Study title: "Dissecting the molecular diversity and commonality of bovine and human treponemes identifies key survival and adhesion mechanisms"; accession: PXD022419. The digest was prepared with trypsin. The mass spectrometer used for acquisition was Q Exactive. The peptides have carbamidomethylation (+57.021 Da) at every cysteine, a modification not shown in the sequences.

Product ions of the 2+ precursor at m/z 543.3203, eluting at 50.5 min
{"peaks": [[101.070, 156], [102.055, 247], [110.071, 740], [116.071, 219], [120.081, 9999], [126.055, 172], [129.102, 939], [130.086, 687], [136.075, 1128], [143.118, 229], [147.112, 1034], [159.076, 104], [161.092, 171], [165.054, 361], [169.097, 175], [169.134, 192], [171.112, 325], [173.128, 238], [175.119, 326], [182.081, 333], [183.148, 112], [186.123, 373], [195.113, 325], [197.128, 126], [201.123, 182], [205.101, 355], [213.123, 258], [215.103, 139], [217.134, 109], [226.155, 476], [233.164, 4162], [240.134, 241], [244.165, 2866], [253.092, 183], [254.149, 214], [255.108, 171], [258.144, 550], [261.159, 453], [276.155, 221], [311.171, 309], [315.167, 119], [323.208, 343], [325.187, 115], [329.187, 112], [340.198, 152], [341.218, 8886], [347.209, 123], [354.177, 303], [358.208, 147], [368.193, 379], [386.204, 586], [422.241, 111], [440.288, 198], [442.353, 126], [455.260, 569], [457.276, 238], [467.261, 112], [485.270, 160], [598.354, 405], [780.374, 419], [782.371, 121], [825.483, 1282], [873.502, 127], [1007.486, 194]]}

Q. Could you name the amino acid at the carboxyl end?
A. Lysine, K.

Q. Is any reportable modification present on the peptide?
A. No, none to report.

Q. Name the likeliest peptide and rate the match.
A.
- FLGGLSAVPPK (firm)

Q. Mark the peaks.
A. Imm-F (120.081) | y(1)-H2O (129.102) | y(1)-NH3 (130.086) | internal LG-CO (143.118) | y(1) (147.112) | internal SA (159.076) | internal VP-CO (169.134) | internal LG (171.112) | internal LS-CO (173.128) | internal PP (195.113) | internal VP (197.128) | internal LS (201.123) | y(2)-H2O (226.155) | a(2) (233.164) | internal GLS-H2O (240.134) | y(2) (244.165) | internal GLS (258.144) | b(2) (261.159) | internal GGLS (315.167) | y(3)-H2O (323.208) | y(3) (341.218) | y(4) (440.288) | y(6) (598.354) | y(9) (825.483)

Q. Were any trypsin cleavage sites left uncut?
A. No.

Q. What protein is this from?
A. Acetyl-CoA C-acetyltransferase (HMPREF9195_01621, A0AA87TEM2, Treponema medium), residues 19 to 29.

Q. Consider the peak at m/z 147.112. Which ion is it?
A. The ion at m/z 147.112 is y(1), corresponding to the last residue (K), charge 1+.